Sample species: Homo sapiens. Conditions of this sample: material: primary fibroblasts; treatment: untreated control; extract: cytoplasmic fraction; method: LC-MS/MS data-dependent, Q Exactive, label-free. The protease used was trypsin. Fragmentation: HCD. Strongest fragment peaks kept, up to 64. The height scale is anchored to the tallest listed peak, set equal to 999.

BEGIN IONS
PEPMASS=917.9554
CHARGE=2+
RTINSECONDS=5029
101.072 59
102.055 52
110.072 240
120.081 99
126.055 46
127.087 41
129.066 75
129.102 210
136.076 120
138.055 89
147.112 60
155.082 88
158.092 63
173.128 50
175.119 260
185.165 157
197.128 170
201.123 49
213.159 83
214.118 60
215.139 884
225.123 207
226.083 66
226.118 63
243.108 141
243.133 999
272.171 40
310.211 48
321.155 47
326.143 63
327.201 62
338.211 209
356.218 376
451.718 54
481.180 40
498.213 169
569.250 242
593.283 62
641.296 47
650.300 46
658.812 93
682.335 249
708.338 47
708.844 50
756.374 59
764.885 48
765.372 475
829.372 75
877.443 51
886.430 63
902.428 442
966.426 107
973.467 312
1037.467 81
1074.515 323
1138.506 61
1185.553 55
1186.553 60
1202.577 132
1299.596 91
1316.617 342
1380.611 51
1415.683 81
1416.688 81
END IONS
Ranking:
  EILVNQTAHM(ox)LAC(cam)YR	0.99
Formula: C78H127N23O24S2 | Precursor error: +5.3 ppm | Bonds covered: 11 of 14 | From protein: Protein transport protein Sec24D (SEC24D, O94855)
Annotation: imm Q 101.072, a1 102.055, imm H 110.072, imm Y 136.076, y1-NH3 158.092, y1 175.119, internal-LV-CO 185.165, internal-LV 213.159, internal-VN 214.118, a2 215.139, b2-H2O 225.123, internal-NQ 243.108, b2 243.133, y2-NH3 321.155, internal-LVN 327.201, b3-H2O 338.211, b3 356.218, y3-NH3 481.180, y3 498.213, y4 569.250, y5 682.335, y6-CH4SO 765.372, y6 829.372, y7-CH4SO 902.428, y7 966.426, y8-CH4SO 973.467, y8 1037.467, y9-CH4SO 1074.515, y9 1138.506, y10-CH4SO 1202.577, y11-CH4SO 1316.617, y11 1380.611, y12-CH4SO 1415.683, y12-CH4SO iso1 1416.688